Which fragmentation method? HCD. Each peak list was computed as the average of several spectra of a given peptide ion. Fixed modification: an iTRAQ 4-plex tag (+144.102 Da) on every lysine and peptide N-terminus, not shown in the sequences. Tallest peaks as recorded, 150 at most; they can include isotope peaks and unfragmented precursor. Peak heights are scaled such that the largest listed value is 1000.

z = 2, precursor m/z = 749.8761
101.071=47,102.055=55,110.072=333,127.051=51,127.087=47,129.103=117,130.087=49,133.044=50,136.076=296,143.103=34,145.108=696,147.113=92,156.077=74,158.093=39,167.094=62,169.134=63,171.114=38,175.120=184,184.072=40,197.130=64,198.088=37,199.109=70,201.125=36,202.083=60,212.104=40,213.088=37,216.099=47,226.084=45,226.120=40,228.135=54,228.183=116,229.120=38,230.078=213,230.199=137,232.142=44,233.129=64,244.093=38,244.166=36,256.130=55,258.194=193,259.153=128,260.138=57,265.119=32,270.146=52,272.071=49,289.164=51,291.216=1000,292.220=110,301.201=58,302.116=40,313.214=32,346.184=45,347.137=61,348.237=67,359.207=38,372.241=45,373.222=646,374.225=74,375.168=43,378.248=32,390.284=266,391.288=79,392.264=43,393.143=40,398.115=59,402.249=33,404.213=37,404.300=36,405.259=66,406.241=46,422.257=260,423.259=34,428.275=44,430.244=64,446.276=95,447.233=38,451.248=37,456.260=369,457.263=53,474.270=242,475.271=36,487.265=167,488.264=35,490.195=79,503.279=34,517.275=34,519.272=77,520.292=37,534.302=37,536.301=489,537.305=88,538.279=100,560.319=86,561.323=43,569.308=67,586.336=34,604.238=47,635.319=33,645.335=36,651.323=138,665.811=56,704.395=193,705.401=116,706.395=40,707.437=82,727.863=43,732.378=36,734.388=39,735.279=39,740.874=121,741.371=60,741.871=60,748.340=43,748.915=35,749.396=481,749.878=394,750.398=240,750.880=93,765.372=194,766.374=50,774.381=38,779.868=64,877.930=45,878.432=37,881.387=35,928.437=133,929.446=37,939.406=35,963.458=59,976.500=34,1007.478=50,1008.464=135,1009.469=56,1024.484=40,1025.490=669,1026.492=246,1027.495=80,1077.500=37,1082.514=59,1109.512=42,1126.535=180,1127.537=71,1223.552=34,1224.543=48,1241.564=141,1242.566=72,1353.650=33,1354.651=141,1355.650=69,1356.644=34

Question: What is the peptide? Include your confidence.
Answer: IDTPYNDNMK (prob. 99%)

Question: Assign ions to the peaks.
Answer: 136.076 is immonium Y, 145.108 is intact tag, 171.114 is int TP-CO, 199.109 is int TP, 202.083 is int ND-CO, 230.078 is int ND, 230.199 is a1, 258.194 is b1, 291.216 is y1, 292.220 is y1 13C, 373.222 is b2, 374.225 is b2 13C, 375.168 is int PYN, 393.143 is int YND, 422.257 is y2, 423.259 is y2 13C, 446.276 is a3, 456.260 is b3-H2O, 457.263 is b3-H2O 13C, 474.270 is b3, 475.271 is b3 13C, 490.195 is int PYND, 519.272 is y3-NH3, 536.301 is y3, 537.305 is y3 13C, 604.238 is int PYNDN, 651.323 is y4, 706.395 is a5, 734.388 is b5, 735.279 is int PYNDNM, 740.874 is precursor-H2O++, 741.371 is precursor-H2O++ 13C, 741.871 is precursor-H2O++ 13C2, 749.878 is precursor++, 765.372 is y5, 766.374 is y5 13C, 928.437 is y6, 929.446 is y6 13C, 963.458 is b7, 1007.478 is y7-H2O, 1008.464 is y7-NH3, 1009.469 is y7-NH3 13C, 1025.490 is y7, 1026.492 is y7 13C, 1027.495 is y7 13C2, 1077.500 is b8, 1109.512 is y8-NH3, 1126.535 is y8, 1127.537 is y8 13C, 1223.552 is y9-H2O, 1224.543 is y9-NH3, 1241.564 is y9, 1242.566 is y9 13C

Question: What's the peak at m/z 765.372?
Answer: mz=765.372; ion=y5; description=the last 5 residues (NDNMK), charge 1+